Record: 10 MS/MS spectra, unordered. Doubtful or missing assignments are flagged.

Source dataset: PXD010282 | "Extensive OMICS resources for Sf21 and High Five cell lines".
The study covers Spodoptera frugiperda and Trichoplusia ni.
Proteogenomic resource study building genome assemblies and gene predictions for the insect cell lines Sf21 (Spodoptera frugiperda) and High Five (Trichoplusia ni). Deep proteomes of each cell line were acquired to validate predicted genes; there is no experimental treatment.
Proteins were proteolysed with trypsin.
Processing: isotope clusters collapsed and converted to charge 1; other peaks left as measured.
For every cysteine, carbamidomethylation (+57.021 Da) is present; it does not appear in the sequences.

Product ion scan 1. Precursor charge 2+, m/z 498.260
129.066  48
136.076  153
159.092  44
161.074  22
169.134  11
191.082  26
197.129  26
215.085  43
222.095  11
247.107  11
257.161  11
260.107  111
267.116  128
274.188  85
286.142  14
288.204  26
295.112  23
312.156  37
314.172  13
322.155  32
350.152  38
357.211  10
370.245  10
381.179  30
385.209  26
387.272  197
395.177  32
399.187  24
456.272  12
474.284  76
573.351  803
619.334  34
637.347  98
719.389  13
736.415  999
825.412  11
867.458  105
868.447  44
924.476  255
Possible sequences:
1) AGMYWLRV, high, 95%
Annotated peaks: 274.188 y(2), 387.272 y(3), 573.351 y(4), 736.415 y(5), 867.458 y(6), 924.476 y(7), 129.066 b(2), 260.107 b(3), 257.161 y(2)-NH3, 370.245 y(3)-NH3, 719.389 y(5)-NH3, 267.116 int MY-CO, 295.112 int MY, 322.155 int YW-CO, 350.152 int YW, 456.272 int WLR, 619.334 int YWLR, 136.076 Imm-Y, 159.092 Imm-W

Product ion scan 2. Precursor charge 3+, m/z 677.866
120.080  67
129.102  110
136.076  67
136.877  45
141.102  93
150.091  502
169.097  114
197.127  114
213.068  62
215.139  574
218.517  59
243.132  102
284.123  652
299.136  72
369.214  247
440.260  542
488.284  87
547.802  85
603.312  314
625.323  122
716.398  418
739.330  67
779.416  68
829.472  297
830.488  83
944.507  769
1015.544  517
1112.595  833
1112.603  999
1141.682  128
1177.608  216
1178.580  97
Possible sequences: no confident match

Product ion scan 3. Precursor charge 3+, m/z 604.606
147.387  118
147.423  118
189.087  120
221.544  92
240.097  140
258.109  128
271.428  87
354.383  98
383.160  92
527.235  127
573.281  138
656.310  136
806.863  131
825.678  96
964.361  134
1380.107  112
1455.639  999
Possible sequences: unassigned

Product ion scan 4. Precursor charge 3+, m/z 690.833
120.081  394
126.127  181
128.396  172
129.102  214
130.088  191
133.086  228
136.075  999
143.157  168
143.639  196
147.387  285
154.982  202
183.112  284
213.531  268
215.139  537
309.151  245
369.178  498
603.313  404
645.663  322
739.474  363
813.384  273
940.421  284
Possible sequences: none found

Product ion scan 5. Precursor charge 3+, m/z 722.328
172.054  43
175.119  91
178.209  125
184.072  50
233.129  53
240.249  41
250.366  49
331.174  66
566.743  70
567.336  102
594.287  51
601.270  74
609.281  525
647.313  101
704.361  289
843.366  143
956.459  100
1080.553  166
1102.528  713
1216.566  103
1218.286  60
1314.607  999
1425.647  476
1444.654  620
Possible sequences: no peptide assigned

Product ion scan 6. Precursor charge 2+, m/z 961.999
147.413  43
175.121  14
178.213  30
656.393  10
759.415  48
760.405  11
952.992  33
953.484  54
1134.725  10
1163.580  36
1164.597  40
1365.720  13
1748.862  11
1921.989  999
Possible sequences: unknown

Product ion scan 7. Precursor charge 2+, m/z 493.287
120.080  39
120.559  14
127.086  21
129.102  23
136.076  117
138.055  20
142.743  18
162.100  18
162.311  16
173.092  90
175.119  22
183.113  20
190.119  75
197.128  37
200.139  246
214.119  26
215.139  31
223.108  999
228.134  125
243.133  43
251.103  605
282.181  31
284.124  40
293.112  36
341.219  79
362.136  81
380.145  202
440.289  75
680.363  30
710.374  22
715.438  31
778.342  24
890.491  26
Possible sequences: unknown

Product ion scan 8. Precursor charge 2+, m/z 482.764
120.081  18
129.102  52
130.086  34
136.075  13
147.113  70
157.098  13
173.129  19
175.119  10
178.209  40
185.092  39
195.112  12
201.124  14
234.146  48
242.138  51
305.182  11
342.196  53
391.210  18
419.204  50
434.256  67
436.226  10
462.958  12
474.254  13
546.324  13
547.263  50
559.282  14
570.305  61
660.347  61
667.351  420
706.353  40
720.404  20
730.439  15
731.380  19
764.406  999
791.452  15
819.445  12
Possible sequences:
1) (-17.03)-QGIHQLASK, high, 95%
Annotated peaks: 147.113 y(1), 234.146 y(2), 305.182 y(3), 546.324 y(5), 342.196 y(6) 2+, 419.204 b(4), 547.263 b(5), 660.347 b(6), 731.380 b(7), 129.102 y(1)-H2O, 130.086 y(1)-NH3, 201.124 y(4)-NH3 2+, 391.210 a(4), 474.254 p-NH3 2+

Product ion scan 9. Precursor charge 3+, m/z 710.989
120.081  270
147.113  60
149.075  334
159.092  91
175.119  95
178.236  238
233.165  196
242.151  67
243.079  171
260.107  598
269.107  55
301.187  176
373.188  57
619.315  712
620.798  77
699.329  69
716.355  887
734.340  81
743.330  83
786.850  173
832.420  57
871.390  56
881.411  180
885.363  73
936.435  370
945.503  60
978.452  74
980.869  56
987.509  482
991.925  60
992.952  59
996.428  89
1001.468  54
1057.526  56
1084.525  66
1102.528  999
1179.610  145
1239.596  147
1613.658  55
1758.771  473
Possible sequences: none found

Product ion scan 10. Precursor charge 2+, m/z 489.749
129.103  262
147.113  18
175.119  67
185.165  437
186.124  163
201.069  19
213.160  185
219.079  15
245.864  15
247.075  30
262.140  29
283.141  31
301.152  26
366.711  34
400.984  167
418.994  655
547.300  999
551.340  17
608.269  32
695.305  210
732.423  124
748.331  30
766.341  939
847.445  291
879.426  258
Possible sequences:
1) VLASCSVDK, high, 95%
From protein: Glutamate-rich WD repeat-containing protein 1 (LOC113496862, A0A7E5VUM2)
Annotated peaks: 147.113 y(1), 262.140 y(2), 608.269 y(5), 695.305 y(6), 766.341 y(7), 879.426 y(8), 213.160 b(2), 129.103 y(1)-H2O, 748.331 y(7)-H2O, 185.165 a(2)